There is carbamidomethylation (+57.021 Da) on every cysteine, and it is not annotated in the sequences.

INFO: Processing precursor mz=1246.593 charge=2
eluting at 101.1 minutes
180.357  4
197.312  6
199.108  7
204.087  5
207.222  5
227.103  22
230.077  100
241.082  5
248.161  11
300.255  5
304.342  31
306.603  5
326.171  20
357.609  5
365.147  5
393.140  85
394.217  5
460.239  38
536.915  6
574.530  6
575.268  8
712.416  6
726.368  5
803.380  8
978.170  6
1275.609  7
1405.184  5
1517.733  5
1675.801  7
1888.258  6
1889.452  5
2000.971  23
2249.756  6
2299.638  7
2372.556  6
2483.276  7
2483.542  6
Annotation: y2 +TK 248.161 | y4 +PD 460.239 | y5 +D 575.268 | y7 +EV 803.380 | y11 1275.609 | y13 +IE 1517.733 | y15 +SA 1675.801 | y18 +PEV 2000.971 | b2 +DN 230.077 | b3 +Y 393.140 | a3 365.147 | internal-PE-28 199.108 | internal-PE 227.103 | internal-VPE 326.171
Top candidate: DNYVPEVSAIELDMIEVDPDTK
Confidence in the match: 0.90
PTMs: none
Monoisotopic mass: 2491.1676 Da
Intensity explained: 69%
Residues the ladder does not order: D1-N2, P5-V7, S8-A9, I10-E11, L12-I15, E16-V17, P19-D20, T21-K22

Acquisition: The proteins were cleaved with trypsin. The instrument was Q Exactive.